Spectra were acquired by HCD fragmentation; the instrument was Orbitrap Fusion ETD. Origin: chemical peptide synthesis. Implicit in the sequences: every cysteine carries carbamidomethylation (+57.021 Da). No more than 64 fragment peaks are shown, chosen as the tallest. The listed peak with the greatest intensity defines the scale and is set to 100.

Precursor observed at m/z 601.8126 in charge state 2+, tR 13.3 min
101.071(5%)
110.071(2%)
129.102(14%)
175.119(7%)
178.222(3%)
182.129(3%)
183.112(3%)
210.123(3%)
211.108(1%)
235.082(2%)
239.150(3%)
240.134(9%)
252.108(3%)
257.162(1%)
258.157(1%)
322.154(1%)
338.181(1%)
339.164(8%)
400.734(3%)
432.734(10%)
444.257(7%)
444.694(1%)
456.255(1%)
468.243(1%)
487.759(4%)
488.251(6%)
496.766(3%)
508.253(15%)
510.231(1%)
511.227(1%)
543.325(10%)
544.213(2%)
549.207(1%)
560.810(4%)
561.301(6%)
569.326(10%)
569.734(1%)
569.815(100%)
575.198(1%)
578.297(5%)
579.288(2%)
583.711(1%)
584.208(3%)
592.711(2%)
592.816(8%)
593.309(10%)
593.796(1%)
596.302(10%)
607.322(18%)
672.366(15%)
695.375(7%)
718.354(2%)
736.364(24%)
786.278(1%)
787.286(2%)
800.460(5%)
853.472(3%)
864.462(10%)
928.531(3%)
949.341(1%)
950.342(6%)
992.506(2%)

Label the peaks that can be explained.
y1 (175.12), y2 (322.15), y4 (508.25), y5 (607.32), y6 (736.36), y7 (864.46), y7²⁺ (432.73), y8²⁺ (496.77), b2 (211.11), b3 (339.16), b5 (596.30), b6 (695.38), y2-CH4SO (258.16), y4-CH4SO (444.26), y5-CH4SO (543.33), y6-CH4SO (672.37), y6-H2O (718.35), y7-CH4SO (800.46), y7-CH4SO²⁺ (400.73), y8-CH4SO (928.53), y8-H2O²⁺ (487.76), y8-NH3²⁺ (488.25), b5-H2O (578.30), a2 (183.11), p-CH4SO²⁺ (569.82), Imm-Q (101.07)

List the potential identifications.
(pyro)-QVQKEVSVM(ox)R
Reliability: almost certain
Other possibilities: none close